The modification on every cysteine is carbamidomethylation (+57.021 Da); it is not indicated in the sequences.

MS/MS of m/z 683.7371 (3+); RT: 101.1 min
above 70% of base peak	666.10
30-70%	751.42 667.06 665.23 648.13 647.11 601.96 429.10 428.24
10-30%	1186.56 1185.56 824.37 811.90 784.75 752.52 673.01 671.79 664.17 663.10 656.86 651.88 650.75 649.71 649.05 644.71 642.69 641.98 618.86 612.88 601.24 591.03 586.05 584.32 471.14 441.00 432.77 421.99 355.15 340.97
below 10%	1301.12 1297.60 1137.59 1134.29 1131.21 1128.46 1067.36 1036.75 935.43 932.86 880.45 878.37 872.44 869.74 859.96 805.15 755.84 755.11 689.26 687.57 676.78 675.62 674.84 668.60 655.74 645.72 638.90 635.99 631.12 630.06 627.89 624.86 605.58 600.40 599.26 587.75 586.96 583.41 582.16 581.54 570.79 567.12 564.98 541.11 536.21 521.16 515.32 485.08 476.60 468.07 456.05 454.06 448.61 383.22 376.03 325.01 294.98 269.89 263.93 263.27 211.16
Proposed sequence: LVVDFIAQELGLPLLPPSK (prob. 90%)
Elemental formula: C98H161N21O26
Theoretical neutral mass: 2048.1922 Da
Precursor mass error: -1.3 ppm
Share of listed intensity explained: 17%
Residues whose order the peaks leave open: L1-V3, D4-I6, A7-L10, P13-L14, P16-K19
Marked peaks:
- 428.24: y(4)
- 751.42: y(7)
- 673.01: y(13)-H2O++
- 811.90: y(15)++ or b(15)++
- 649.71: b(12)++
- 432.77: y(8)++
- 752.52: y(7) iso1
- 584.32: b(11)-H2O++
- 1185.56: b(11)
- 755.11: b(14)++
- 564.98: b(10)++
- 869.74: y(16)++
- 687.57: b(6)

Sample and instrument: Enzyme: trypsin. Fragmented using CID. The fragment scans are low resolution (about ±0.5 m/z).